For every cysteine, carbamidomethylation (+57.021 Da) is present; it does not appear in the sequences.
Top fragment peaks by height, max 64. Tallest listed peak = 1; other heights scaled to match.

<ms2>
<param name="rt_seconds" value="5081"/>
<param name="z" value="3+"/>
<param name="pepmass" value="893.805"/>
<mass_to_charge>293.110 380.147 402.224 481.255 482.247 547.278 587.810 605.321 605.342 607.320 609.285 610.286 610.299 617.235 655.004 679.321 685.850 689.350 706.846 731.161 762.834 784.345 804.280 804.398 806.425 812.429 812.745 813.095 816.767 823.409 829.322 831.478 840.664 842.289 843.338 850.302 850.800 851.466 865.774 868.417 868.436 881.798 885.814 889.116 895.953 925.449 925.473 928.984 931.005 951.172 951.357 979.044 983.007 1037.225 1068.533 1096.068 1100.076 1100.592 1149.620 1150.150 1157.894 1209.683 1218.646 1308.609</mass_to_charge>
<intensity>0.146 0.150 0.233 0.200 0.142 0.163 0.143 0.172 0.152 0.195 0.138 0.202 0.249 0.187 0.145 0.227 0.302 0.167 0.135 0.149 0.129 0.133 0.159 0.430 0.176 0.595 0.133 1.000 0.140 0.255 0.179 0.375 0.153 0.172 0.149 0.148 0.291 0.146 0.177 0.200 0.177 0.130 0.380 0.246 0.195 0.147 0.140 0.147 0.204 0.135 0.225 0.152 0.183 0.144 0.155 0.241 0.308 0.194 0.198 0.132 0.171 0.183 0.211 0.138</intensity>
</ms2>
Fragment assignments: y5 605.321, y7 831.478, y10 1209.683, y10++ 605.342, y18++ 1100.076, y19++ 1149.620, y20+++ 812.429, b4 481.255, b5 610.299, b7 823.409, b11++ 679.321, b13++ 804.398, b14++ 868.436
Best match: MIHVENVYEEILHQILLDETLK - 90%
Modifications: none | Chemical formula: C121H195N29O37S | Calculated monoisotopic mass: 2678.3989 Da | Matched intensity: 27% | Backbone bonds with an ion: 11 of 21 | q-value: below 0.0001 | Protein: Protein Niban 1 (NIBAN1, Q9BZQ8) | Protein positions: 534-555 | Taxon: Homo sapiens | Specificity: one end was not made by the enzyme | Order not shown by the fragments: M1-I2, N6-V7, Y8-I11, D18-K22

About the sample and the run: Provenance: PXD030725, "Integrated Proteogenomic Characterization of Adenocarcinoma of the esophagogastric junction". Sample origin: Homo sapiens. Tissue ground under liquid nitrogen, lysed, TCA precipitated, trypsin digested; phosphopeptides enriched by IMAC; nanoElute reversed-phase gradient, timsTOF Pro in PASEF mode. Recorded for this sample: material: esophagogastric junction tissue. Protease for the digest: trypsin.